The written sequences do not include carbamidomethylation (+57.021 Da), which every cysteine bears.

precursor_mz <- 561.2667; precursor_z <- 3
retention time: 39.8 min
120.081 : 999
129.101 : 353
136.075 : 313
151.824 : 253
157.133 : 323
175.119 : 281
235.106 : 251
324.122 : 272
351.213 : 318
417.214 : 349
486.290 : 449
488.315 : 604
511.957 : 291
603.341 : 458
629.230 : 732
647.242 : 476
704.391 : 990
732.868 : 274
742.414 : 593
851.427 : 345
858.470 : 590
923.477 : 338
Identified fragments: 704.391 = y6; 629.230 = b6-H2O; 488.315 = y4; 858.470 = y8-CH4SO; 647.242 = b6; 603.341 = y5; 417.214 = y7-H2O 2+; 851.427 = y7; 175.119 = y1
Best match: EGM[Oxidation]QNALAM[Oxidation]TDSLLR, 90%
Modifications: oxidation on M3 and oxidation on M9 | Molecular formula: C67H116N20O26S2 | Error: -1.7 ppm | Matched intensity: 49% | Cleavages seen: 6 of 14 | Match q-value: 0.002 | Neutral mass: 1680.778 Da | Order not fixed by the main ion series: E1-A6, L7-A8, S12-L14

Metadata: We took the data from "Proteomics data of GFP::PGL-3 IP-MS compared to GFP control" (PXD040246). Organism of origin: Caenorhabditis elegans. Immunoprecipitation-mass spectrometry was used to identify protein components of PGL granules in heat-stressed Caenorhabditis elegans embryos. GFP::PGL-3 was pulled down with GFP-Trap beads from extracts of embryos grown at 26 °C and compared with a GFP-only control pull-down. Experimental condition: material: embryos; treatment: heat stress (26 °C); extract: GFP-Trap immunoprecipitation. Protein digestion was performed with trypsin. Acquired on Orbitrap Exploris 480 with HCD.